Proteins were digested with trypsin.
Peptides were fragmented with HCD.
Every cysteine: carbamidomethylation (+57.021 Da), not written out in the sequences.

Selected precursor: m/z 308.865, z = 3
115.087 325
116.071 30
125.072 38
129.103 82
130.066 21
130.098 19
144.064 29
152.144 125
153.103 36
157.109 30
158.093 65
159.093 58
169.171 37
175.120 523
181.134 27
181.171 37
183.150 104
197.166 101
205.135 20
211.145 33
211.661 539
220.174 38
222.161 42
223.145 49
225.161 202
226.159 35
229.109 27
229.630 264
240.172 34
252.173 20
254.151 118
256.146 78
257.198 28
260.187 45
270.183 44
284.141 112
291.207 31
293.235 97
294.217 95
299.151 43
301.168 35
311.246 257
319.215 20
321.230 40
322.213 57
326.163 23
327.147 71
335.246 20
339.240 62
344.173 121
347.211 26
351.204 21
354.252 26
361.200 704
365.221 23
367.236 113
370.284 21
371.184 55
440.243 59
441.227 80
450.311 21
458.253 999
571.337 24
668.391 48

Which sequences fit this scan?
KKPLPWR [0.99]

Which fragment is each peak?
- b2²⁺, 129.10
- y1-H2O, 157.11
- y1-NH3, 158.09
- immonium W, 159.09
- y1, 175.12
- int. PL-CO, 183.15
- int. PL, 211.15
- y3²⁺, 229.63
- b2-NH3, 240.17
- int. PW-CO, 256.15
- b2, 257.20
- int. PW, 284.14
- int. KPL, 339.24
- y2-NH3, 344.17
- b3, 354.25
- y2, 361.20
- y3-H2O, 440.24
- y3-NH3, 441.23
- b4-NH3, 450.31
- y3, 458.25
- y4, 571.34
- y5, 668.39